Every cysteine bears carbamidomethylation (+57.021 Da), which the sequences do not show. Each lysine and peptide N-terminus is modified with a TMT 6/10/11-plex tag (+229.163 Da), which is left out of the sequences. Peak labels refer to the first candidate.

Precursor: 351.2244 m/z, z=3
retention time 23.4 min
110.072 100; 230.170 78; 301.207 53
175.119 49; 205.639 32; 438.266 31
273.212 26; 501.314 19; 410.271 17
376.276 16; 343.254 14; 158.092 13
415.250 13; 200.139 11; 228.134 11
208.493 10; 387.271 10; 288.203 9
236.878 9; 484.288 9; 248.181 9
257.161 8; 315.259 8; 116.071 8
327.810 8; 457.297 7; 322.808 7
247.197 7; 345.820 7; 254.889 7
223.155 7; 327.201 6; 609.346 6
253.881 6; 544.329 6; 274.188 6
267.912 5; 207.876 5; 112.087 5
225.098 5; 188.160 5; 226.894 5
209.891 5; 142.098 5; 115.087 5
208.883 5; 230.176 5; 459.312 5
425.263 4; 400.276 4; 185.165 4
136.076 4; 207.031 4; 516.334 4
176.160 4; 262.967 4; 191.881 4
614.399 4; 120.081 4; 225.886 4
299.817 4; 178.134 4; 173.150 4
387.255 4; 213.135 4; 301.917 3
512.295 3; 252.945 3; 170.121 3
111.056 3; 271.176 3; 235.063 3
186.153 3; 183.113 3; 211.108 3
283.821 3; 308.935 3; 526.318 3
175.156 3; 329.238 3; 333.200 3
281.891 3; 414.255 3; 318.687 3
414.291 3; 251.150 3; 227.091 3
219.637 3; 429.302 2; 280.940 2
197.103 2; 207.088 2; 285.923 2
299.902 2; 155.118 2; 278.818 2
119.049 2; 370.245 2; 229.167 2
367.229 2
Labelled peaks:
175.119,y1 +R
274.188,y2 +V
387.271,y3 +L
501.314,y4 +N
614.399,y5 +I
301.207,b1 +A
438.266,b2 +H
219.637,b2++
333.200,b4++ +IN
158.092,y1-NH3
257.161,y2-NH3
370.245,y3-NH3
484.288,y4-NH3
273.212,a1
410.271,a2
200.139,internal IN-CO
223.155,internal HI-CO
228.134,internal IN
251.150,internal HI
327.201,internal NLV
110.072,Imm-H
112.087,Imm-R-NH3
230.170,intact tag
Putative peptide: AHINLVR [confident]
Modified residues: only the fixed ones | Molecular formula: C44[13C]4H83N14[15N]O11 | Organism: Homo sapiens | Observed mass: 1050.651 Da | Residues the ladder does not order: none
Looks chimeric with: INSHLPSHIR [z=4] - y2 288.203, y3 425.263, b2 457.297, y4 512.295, b3 544.329, y5 609.346

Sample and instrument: Taxonomy: Homo sapiens. The sample: run type: fraction series; material: cells; fraction: 6. Digestion: trypsin. Fragmentation by HCD; spectra measured on Q Exactive HF.